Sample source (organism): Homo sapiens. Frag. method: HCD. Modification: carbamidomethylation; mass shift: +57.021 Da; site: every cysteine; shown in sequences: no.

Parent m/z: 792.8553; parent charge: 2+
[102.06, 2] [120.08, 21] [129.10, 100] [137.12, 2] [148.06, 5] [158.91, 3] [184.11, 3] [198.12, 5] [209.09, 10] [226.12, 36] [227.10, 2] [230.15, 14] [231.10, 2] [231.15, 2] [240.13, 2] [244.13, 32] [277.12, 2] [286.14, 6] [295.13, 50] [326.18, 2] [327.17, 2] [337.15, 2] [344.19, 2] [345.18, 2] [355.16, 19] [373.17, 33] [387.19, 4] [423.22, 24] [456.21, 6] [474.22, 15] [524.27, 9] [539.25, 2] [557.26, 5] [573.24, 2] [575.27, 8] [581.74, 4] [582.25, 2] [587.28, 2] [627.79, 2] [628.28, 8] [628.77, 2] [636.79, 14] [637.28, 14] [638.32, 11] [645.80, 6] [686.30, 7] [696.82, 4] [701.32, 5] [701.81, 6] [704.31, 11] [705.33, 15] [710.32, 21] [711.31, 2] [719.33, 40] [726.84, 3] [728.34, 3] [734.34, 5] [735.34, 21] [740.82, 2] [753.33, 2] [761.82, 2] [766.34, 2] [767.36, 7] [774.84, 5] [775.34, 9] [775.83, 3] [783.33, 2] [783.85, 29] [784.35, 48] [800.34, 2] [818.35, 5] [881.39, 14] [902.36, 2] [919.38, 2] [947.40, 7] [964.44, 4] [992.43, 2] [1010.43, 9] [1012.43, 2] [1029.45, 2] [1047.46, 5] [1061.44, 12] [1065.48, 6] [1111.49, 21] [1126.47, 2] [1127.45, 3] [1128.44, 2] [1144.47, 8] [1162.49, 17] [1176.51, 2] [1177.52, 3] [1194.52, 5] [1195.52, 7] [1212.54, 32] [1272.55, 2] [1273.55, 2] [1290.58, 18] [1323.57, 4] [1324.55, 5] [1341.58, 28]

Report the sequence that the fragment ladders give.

Precursor: m/z 792.8553; charge: 2+; neutral mass: 1583.696 Da.

The y ions, taken from the C-terminus, build up from water plus a proton (19.018):
y1 148.06: +129.04 = E
y2 295.13: +147.07 = F
y3 423.22: +128.09 = K
y4 524.27: +101.05 = T
y5 638.32: +114.05 = N
y6 767.36: +129.04 = E
y7 881.39: +114.03 = N
y8 1010.43: +129.04 = E
y9 1111.49: +101.06 = T
y10 1212.54: +101.05 = T
y11 1341.58: +129.04 = E
Step from the final y ion to the whole peptide (MH+): 243.12 = maybe D + K, or R + S; order not shown

Start at 1.007 (a proton) and follow the b series from the N-terminus:
b2 244.13: +243.12 = maybe D + K, or R + S; order not shown
b3 373.17: +129.04 = E
b4 474.22: +101.05 = T
b5 575.27: +101.05 = T
b6 704.31: +129.04 = E
b7 818.35: +114.04 = N
b8 947.40: +129.05 = E
b9 1061.44: +114.04 = N
b10 1162.49: +101.05 = T
b11 1290.58: +128.09 = K
Last b ion to MH+ minus water: 276.11 = maybe E + F; order not shown

Combined: [gap 243.12]ETTENENTKFE. These steps give only the mass of each gap.

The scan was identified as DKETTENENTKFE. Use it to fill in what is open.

243.12 Da is DK, whose residues add up to 243.122.
Its calculated mass is 1583.695 Da, and the precursor gives 1583.696.

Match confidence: 0.99
Peak assignments:
- y1, 148.06
- y2, 295.13
- y3, 423.22
- y4, 524.27
- y5, 638.32
- y6, 767.36
- y7, 881.39
- y8, 1010.43
- y9, 1111.49
- y10, 1212.54
- y11, 1341.58
- y12²⁺, 735.34
- b2, 244.13
- b3, 373.17
- b4, 474.22
- b5, 575.27
- b6, 704.31
- b7, 818.35
- b8, 947.40
- b9, 1061.44
- b10, 1162.49
- b10²⁺, 581.74
- b11, 1290.58
- b11²⁺, 645.80
- b12²⁺, 719.33
- y2-H2O, 277.12
- y8-H2O, 992.43
- y10-H2O, 1194.52
- y10-NH3, 1195.52
- y11-H2O, 1323.57
- y11-NH3, 1324.55
- y12-NH3²⁺, 726.84
- b2-H2O, 226.12
- b2-NH3, 227.10
- b3-H2O, 355.16
- b4-H2O, 456.21
- b5-H2O, 557.26
- b6-H2O, 686.30
- b7-H2O, 800.34
- b10-H2O, 1144.47
- b10-NH3²⁺, 573.24
- b11-H2O, 1272.55
- b11-NH3, 1273.55
- b11-H2O²⁺, 636.79
- b11-NH3²⁺, 637.28
- b12-H2O²⁺, 710.32
- a3, 345.18
- precursor-H2O²⁺, 783.85
- precursor-NH3²⁺, 784.35
- TK internal, 230.15
- ET internal, 231.10
- NTK-H2O internal, 326.18
- NTK internal, 344.19
- immonium E, 102.06
- immonium F, 120.08